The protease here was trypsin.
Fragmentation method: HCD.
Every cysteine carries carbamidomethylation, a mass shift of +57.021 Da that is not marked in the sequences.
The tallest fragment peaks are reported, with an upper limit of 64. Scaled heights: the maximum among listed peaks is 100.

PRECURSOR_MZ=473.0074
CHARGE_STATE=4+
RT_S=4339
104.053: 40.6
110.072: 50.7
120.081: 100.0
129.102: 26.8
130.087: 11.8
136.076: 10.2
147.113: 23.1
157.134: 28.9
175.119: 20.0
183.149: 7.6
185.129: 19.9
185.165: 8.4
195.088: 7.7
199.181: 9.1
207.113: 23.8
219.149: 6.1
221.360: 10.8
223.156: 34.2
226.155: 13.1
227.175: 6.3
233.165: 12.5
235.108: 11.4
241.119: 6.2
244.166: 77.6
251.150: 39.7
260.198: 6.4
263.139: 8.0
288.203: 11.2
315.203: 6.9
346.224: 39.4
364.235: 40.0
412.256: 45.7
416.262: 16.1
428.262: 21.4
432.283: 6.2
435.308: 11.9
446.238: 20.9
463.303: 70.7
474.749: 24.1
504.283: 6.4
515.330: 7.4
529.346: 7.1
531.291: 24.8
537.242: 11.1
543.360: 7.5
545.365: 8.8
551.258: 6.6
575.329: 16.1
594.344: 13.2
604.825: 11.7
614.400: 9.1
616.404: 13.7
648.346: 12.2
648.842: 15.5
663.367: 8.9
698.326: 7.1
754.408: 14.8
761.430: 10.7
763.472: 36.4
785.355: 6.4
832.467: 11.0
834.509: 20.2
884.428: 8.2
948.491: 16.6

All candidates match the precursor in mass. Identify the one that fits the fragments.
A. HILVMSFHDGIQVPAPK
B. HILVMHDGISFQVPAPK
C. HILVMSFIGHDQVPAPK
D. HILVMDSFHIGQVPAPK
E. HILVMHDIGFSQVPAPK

Choice C (HILVMSFIGHDQVPAPK). A count of matched b and y ions gives 11 for A, 9 for B, 15 for C, 9 for D and 9 for E.

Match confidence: very high, 99%
Ions assigned: 104.05 imm(M); 110.07 imm(H); 120.08 imm(F); 129.10 y_1-H2O; 130.09 y_1-NH3; 147.11 y_1; 195.09 internal-GH; 199.18 internal-IL-CO; 207.11 internal-SF-CO; 223.16 a_2; 226.16 y_2-H2O; 227.18 internal-IL; 235.11 internal-SF; 244.17 y_2; 251.15 b_2; 315.20 y_3; 346.22 b_3-H2O; 364.24 b_3; 412.26 y_4; 435.31 a_4; 446.24 y_8 2+; 463.30 b_4; 474.75 y_9 2+; 531.29 y_10 2+; 594.34 b_5; 604.83 y_11 2+; 648.35 y_12 2+; 648.84 y_12 2+ isotope; 663.37 b_6-H2O; 754.41 y_7; 948.49 y_9